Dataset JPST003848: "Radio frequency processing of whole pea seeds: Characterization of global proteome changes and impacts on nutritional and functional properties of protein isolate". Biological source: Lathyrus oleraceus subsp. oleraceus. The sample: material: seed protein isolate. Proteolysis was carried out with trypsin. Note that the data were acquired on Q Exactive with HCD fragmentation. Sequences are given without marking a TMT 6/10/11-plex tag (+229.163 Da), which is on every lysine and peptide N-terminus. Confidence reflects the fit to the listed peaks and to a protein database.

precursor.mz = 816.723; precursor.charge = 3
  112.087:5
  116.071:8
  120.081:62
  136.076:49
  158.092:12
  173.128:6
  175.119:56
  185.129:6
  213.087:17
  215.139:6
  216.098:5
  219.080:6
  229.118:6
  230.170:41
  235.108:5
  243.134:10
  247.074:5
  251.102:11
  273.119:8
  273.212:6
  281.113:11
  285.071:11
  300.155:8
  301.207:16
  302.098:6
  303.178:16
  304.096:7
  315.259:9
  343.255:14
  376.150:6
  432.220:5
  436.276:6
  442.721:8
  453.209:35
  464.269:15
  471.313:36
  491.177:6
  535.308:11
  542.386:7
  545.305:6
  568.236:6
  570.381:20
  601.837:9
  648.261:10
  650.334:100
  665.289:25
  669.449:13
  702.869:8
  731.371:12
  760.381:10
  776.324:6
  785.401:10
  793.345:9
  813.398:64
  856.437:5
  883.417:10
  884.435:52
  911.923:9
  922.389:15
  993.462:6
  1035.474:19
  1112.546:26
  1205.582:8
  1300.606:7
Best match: AYADYALDMGIIEQPDYDR 0.99
Intensity explained: 69%
Bonds covered: 16 of 18
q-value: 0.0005
Protein: Carboxypeptidase (KIW84_064906, A0A9D4WDI8)
Species: Pisum sativum
Residues whose order the peaks leave open: L7-D8, Y17-D18
Explained peaks:
112.087: immonium R-NH3
136.076: immonium Y
158.092: y1-NH3
175.119: y1
185.129: internal AL
213.087: internal PD
215.139: internal IE-CO
219.080: internal DM-CO
229.118: internal LD
230.170: tag ion
235.108: internal YA
243.134: internal IE
247.074: internal DM
273.119: y2-NH3
273.212: a1
300.155: internal ALD
301.207: b1
304.096: internal DMG
376.150: internal PDY
436.276: a2
453.209: y3
464.269: b2
491.177: internal PDYD
535.308: b3
568.236: y4
648.261: y5-NH3
650.334: b4
665.289: y5
776.324: y6-NH3
785.401: a5
793.345: y6
813.398: b5
856.437: a6
884.435: b6
922.389: y7
1035.474: y8
1112.546: b8
1205.582: y10
1300.606: b10